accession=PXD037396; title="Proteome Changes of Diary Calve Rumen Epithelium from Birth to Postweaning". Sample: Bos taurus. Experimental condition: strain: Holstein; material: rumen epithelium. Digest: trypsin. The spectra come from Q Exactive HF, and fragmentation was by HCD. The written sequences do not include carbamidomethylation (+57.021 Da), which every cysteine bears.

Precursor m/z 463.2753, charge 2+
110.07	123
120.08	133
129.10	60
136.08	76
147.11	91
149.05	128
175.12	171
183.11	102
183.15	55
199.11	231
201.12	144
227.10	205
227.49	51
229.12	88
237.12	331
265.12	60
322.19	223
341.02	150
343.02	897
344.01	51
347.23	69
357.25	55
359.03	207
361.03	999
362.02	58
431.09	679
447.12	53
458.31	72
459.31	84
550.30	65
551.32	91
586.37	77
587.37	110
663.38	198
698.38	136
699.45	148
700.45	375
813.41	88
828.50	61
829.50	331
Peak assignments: y1 (175.12) | a2 (199.11) | b2 (227.10) | y4 (458.31) | y5 (586.37) | b6-17 (663.38) | y6 (699.45) | y7 (828.50)
Proposed peptide: PELQLVAR 0.99
Mods: none; Elemental formula: C41H72N12O12; Explained intensity: 16%; Bond coverage: 5 of 7; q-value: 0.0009; Protein match: Adenine phosphoribosyltransferase (APRT, Q56JW4); Species: Bos taurus; Observed mass: 924.536 Da; Termini: one end was not made by the enzyme